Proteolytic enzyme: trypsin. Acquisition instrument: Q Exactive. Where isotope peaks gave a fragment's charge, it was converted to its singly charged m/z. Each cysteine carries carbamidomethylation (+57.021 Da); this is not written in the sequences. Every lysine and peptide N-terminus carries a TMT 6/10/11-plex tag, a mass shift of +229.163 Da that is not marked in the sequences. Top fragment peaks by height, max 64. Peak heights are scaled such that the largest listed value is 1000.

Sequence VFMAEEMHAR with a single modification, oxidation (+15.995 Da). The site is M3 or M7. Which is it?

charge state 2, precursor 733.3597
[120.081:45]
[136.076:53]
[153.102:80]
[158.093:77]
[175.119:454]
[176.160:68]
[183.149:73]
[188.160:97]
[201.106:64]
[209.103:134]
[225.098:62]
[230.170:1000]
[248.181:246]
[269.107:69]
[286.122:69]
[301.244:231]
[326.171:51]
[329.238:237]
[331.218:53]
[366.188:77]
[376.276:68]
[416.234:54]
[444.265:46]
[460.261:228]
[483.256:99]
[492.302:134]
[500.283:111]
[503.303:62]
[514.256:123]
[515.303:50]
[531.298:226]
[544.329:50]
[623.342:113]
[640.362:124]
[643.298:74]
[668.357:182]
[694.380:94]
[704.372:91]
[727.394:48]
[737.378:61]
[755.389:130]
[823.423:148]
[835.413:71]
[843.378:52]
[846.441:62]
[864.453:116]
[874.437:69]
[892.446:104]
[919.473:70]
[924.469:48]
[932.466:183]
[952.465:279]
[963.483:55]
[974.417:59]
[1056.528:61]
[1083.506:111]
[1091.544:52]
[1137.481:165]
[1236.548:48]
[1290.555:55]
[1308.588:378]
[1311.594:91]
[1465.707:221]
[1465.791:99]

The modification is located at M3, i.e. VFM[Oxidation]AEEMHAR. It is M3, and not M7, that fits y4 at 514.256, b5 at 823.423 and b6 at 952.465.

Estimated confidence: almost certain
Assignments: 120.08 -> imm(F), 158.09 -> y1-NH3, 175.12 -> y1, 230.17 -> tag ion, 301.24 -> a1, 329.24 -> b1, 366.19 -> y3-NH3, 514.26 -> y4, 623.34 -> b3, 643.30 -> y5, 694.38 -> b4, 823.42 -> b5, 843.38 -> y7, 924.47 -> a6, 952.47 -> b6, 1083.51 -> b7, 1137.48 -> y9, 1465.71 -> precursor